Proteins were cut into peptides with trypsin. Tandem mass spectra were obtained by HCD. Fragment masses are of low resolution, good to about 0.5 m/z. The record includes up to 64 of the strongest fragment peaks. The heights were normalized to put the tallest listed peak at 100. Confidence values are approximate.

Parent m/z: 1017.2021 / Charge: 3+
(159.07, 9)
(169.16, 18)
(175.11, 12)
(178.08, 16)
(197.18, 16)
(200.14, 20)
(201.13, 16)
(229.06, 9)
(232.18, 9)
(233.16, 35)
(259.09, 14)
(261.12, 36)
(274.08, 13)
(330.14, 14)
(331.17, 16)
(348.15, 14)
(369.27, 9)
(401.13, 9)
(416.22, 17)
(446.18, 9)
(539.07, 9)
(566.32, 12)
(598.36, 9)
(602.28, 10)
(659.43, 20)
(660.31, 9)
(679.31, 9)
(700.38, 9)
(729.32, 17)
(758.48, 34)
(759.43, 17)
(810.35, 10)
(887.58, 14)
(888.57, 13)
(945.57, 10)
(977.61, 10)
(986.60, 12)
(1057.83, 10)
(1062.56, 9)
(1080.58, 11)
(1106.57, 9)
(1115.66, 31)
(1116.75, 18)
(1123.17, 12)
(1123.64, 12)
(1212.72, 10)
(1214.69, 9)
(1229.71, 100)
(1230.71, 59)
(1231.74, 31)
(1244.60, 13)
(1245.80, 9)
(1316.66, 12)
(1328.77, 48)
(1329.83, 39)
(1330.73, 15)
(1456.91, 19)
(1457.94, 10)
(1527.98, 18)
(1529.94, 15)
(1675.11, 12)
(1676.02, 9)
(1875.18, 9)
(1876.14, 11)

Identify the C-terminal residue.
Arginine, written R.

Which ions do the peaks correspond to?
y1 +R	175.11
y2 +G	232.18
y4 +AL	416.22
y6 +GE	602.28
y7 +G	659.43
y8 +V	758.48
y9 +E	887.58
y11 +VE	1115.66
y12 +N	1229.71
y13 +V	1328.77
y14 +K	1456.91
y14^2	729.32
y15 +A	1527.98
y16 +F	1675.11
y18 +SL	1875.18
y22^2	1123.17
y25^2 +EEK	1316.66
b2 +M[Oxidation]L	261.12
b3 +S	348.15
b10	1062.56
y12-NH3	1212.72
b9-H2O	945.57
a2	233.16
b3-H2O or y7^2	330.14
y7+i	660.31
y8+i	759.43
y11+i	1116.75
y12+i	1230.71
y13+i	1329.83
y14+i	1457.94
y16+i	1676.02
y18+i	1876.14

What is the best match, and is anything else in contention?
1. M[Oxidation]LSAEEKASVLSLFAKVNVEEVGGEALGR (very high, 99%)

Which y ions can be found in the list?
y1, y2, y4, y6, y7, y8, y9, y11, y12, y13, y14, y15, y16, y18, y22 and y25.

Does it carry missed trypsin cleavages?
The chain stayed uncut after K7 and K16, which makes 2.

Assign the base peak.
The peak at m/z 1229.71 is y12: the last 12 residues (NVEEVGGEALGR), charge 1+.